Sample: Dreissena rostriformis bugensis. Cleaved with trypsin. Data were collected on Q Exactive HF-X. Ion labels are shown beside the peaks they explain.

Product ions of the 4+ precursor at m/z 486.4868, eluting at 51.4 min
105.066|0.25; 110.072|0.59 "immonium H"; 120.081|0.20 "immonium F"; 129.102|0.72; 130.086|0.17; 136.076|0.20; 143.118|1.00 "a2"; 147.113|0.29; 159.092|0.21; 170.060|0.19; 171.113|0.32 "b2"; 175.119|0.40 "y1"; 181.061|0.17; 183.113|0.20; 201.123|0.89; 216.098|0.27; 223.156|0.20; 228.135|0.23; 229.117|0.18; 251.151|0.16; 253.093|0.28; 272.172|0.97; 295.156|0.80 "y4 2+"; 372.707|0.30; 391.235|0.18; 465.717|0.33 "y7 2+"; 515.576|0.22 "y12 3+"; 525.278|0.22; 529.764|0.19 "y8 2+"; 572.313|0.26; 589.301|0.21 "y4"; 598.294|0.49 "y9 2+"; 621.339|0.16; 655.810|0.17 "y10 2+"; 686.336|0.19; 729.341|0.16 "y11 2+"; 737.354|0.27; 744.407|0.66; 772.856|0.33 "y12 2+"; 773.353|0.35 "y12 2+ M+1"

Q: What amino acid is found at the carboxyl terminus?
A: R = arginine.

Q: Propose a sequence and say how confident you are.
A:
  AVDLSFDHKPEDERER	very strong, 99%